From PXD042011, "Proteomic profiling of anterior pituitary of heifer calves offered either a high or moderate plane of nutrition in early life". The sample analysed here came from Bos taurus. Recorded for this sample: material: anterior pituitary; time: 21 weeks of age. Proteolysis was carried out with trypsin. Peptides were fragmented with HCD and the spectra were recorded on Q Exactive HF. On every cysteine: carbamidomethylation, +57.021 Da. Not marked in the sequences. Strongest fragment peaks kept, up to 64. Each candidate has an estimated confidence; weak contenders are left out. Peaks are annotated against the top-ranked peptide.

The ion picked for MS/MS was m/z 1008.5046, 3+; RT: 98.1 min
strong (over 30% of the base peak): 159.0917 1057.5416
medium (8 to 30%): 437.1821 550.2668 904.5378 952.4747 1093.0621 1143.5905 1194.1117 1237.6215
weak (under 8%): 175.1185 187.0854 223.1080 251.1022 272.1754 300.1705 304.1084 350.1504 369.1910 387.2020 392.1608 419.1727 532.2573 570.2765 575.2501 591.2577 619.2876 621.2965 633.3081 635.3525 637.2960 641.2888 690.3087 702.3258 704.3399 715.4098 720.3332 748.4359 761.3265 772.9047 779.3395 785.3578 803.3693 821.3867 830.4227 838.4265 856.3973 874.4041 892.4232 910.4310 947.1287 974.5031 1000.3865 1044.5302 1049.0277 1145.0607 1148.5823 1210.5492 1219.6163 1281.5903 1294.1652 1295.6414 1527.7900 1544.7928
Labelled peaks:
imm(W) 159.0917
y1 175.1185
a2 223.1080
b2 251.1022
internal-WL-CO 272.1754
internal-WL 300.1705
internal-YW 350.1504
internal-WLS-H2O 369.1910
internal-WLS 387.2020
b3-H2O 419.1727
b3 437.1821
b4-H2O 532.2573
b4 550.2668
internal-PLPMM 570.2765
b5-H2O 619.2876
y5 635.3525
b5 637.2960
b6-H2O 720.3332
y13^2 772.9047
b7-H2O 821.3867
y14^2 838.4265
b8-H2O 892.4232
y7 904.5378
b8 910.4310
y16^2 952.4747
y18-NH3^2 1049.0277
y18^2 1057.5416
y19^2 1093.0621
y20^2 1143.5905
y21^2 1194.1117
y22^2 1237.6215
y23^2 1294.1652
y13-NH3 1527.7900
y13 1544.7928
Call: SYWLSTTAPLPMMPVAEEDIRPYISR (99%)
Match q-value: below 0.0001
From protein: Collagen alpha-2(IV) chain (COL4A2, Q7SIB3)
Position in protein: 79-104
Organism: Bos taurus
Residues whose order the peaks leave open: S1-Y2, P9-L10, P11-M12, P14-D19, I20-R21, P22-S25